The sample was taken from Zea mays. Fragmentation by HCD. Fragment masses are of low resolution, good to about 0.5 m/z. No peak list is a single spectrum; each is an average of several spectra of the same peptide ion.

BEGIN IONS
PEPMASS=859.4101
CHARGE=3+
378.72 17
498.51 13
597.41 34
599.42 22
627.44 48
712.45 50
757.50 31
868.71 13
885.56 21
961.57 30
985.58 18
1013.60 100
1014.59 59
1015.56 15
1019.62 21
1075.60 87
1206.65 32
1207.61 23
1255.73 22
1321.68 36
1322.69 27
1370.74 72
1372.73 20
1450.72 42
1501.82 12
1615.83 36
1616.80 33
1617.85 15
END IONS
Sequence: RSAAQLEQEIEDMGGHLNAYTSR
Match confidence: 0.90
Not ruled out: none in contention
PTMs: none
Calculated monoisotopic mass: 2575.2085 Da
Backbone bonds with an ion: 9 of 22
Labelled peaks: b7 2+ 378.72 | b9-H2O 2+ 498.51 | y5 597.41 | a6 599.42 | b6 627.44 | b16-NH3 2+ 868.71 | y8 961.57 | a9 985.58 | b9 1013.60 | b9 isotope 1014.59 | y10 1075.60 | y11 1206.65 | y11 isotope 1207.61 | b11 1255.73 | y12 1321.68 | y12 isotope 1322.69 | b12 1370.74 | y13 1450.72 | b13 1501.82 | b15 1615.83 | b15 isotope 1616.80